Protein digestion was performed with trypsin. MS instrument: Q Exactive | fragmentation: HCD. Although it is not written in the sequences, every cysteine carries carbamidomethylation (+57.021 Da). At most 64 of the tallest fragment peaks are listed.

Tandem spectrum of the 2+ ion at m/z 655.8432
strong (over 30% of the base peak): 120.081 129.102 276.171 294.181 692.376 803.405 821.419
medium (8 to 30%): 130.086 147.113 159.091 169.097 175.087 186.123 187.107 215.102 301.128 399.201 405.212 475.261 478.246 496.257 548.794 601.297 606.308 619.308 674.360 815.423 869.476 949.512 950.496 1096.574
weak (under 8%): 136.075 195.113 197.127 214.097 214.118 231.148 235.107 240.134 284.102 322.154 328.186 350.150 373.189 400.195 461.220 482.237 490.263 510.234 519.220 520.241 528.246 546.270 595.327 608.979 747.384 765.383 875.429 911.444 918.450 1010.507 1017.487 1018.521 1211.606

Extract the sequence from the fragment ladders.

The precursor is at m/z 655.8432, its charge is 2+, and its neutral mass is 1309.672 Da.

For the y series, read from the C-terminus and start from water plus a proton (19.018):
y1 147.113: +128.095 = K
y2 294.181: +147.068 = F
y? 496.257: +202.076 = maybe A + M, or D + S, or T + T; order not shown
y? 595.327: +99.070 = V
y? 692.376: +97.049 = P
y? 821.419: +129.043 = E
y? 949.512: +128.093 = K
y? 1096.574: +147.062 = F
y? 1211.606: +115.032 = D
Mass difference, last y ion to MH+: 99.07 = V

b fragments, read from the N-terminus, starting with one proton (1.007):
b2 215.102: +214.095 = maybe D + V; order not shown
b4 490.263: +275.161 = maybe F + K; order not shown
b5 619.308: +129.045 = E
b7 815.423: +196.115 = maybe P + V; order not shown
Gap from the last b ion to MH+ - H2O: 477.25 = residues not identified by this step

From these steps alone: VDFKEPV<202.076>FK.

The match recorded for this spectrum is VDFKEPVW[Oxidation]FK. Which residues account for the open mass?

- W[Oxidation]: calculated 202.074, observed 202.076
Total: 1309.671 Da calculated, 1309.672 Da from the precursor.

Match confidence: fairly confident, 90%
Fragment matches:
120.081: imm. F
129.102: y1-H2O
130.086: y1-NH3
147.113: y1
159.091: imm. W
187.107: a2
197.127: int(PV)
215.102: b2
276.171: y2-H2O
294.181: y2
322.154: int(W[Oxidation]F-CO)
350.150: int(W[Oxidation]F)
399.201: int(PVW[Oxidation])
405.212: int(FKE)
475.261: y7^2
478.246: y3-H2O
490.263: b4
496.257: y3
520.241: int(DFKE)
528.246: int(EPVW[Oxidation])
546.270: int(PVW[Oxidation]F)
548.794: y8^2
595.327: y4
601.297: b5-H2O
606.308: y9^2
619.308: b5
692.376: y5
803.405: y6-H2O
815.423: b7
821.419: y6
949.512: y7
1096.574: y8
1211.606: y9